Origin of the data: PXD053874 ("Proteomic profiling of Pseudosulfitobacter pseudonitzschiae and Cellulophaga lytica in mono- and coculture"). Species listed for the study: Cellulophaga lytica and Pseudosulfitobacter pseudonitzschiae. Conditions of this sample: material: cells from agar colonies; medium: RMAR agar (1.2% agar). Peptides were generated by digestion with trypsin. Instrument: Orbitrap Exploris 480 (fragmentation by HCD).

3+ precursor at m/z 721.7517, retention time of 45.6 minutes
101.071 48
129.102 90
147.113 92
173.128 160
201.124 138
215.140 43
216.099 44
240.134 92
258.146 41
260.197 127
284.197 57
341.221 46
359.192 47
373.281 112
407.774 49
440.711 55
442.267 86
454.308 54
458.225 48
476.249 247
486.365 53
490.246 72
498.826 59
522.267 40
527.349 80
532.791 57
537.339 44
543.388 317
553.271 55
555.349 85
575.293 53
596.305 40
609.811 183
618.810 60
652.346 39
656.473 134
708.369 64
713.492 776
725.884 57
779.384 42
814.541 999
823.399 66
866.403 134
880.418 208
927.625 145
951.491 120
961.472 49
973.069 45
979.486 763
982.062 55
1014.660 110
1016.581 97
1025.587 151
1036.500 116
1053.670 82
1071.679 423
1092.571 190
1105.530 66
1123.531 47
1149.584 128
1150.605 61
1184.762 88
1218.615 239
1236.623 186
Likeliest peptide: ISQELHDGVLGSLTGIGLILK
P(correct): 0.99
Runners-up: none
Modified residues: none
Monoisotopic mass: 2162.2311 Da
Bonds covered: 18 of 20
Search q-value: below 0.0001
From protein: histidine kinase (Celly_2659, F0R9Y1)
Residues whose order the peaks leave open: Q3-E4, L5-H6
Annotated peaks:
814.541 → y8
713.492 → y7
979.486 → b9
1071.679 → y11
543.388 → y5
1218.615 → b12-H2O
880.418 → b8
1092.571 → b10
1236.623 → b12
609.811 → b12-H2O++
173.128 → a2
1025.587 → y20++
927.625 → y9
201.124 → b2
656.473 → y6
1149.584 → b11
260.197 → y2
951.491 → a9
373.281 → y3
1014.660 → y10
1016.581 → y20-H2O++
240.134 → LGS-H2O internal
147.113 → y1
129.102 → y1-H2O
1184.762 → y12
1053.670 → y11-H2O
490.246 → b9++
823.399 → b7
708.369 → b6
618.810 → b12++
498.826 → y10-H2O++
284.197 → IGL internal
725.884 → b14++
440.711 → b8++
982.062 → y19++
486.365 → y4
407.774 → y8++
961.472 → b9-H2O
458.225 → b4
101.071 → immonium Q
359.192 → GSLT internal
341.221 → GIGL internal
973.069 → y19-H2O++
216.099 → SQ internal
215.140 → LT internal
258.146 → LGS internal